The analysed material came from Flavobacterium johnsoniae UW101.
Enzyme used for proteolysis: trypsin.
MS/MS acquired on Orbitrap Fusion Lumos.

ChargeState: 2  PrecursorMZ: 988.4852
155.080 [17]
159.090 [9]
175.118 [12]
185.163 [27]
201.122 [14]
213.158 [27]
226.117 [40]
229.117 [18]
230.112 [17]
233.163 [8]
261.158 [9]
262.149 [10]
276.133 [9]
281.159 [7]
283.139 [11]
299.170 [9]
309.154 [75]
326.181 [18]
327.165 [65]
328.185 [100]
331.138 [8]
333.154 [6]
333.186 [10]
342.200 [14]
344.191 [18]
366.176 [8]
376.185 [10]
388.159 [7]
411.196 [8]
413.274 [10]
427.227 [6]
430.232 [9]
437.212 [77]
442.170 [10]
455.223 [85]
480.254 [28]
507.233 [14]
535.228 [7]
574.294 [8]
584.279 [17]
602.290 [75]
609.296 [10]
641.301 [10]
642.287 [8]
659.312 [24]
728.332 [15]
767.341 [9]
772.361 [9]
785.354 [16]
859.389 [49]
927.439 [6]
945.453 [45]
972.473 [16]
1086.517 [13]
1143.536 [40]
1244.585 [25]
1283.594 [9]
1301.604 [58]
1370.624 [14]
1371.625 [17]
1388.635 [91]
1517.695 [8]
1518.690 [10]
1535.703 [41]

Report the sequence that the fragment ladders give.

In neutral form, the 2+ precursor at m/z 988.4852 has a mass of 1974.956 Da.

Stepping through the y ions from the C-terminus, beginning from water plus a proton (19.018):
y1 175.118: +156.100 = R
y2 262.149: +87.031 = S
y3 333.186: +71.037 = A
y4 480.254: +147.068 = F
y5 609.296: +129.042 = E
y6 772.361: +163.065 = Y
y7 859.389: +87.028 = S
y8 972.473: +113.084 = L/I
y9 1086.517: +114.044 = N
y10 1143.536: +57.019 = G
y11 1244.585: +101.049 = T
y12 1301.604: +57.019 = G
y13 1388.635: +87.031 = S
y14 1535.703: +147.068 = F
MH+ minus the last y ion: 440.26 = a gap (residues unknown)

b series, read from the N-terminus, starting from a proton (1.007):
b2 213.158: +212.151 = tentatively L/I + V, order unknown
b3 328.185: +115.027 = D

Given the precursor mass, the b ion at 328.185 and the y ion at 1535.703 break bonds that are 113.08 apart: L/I

Together the steps give [212.151]DLFSGTGNLSYEFASR, with each open stretch written as its mass. L is written for L/I.

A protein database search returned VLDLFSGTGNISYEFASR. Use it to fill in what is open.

Gap 212.151 -> VL (212.152)
Its calculated mass is 1974.969 Da, and the precursor gives 1974.956.

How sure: 99%
Fragment assignments: 328.185 = b3, 1388.635 = y13, 1301.604 = y12, 859.389 = y7, 1535.703 = y14, 1143.536 = y10, 480.254 = y4, 185.163 = a2, 213.158 = b2, 1244.585 = y11, 229.117 = int(LD), 1371.625 = y13-H2O 13C, 972.473 = y8, 1370.624 = y13-H2O, 342.200 = int(LDL), 201.122 = int(IS), 1086.517 = y9, 175.118 = y1, 333.186 = y3, 1518.690 = y14-NH3, 376.185 = int(DLF), 262.149 = y2, 609.296 = y5, 772.361 = y6, 261.158 = int(LF), 1283.594 = y12-H2O, 233.163 = int(LF-CO), 1517.695 = y14-H2O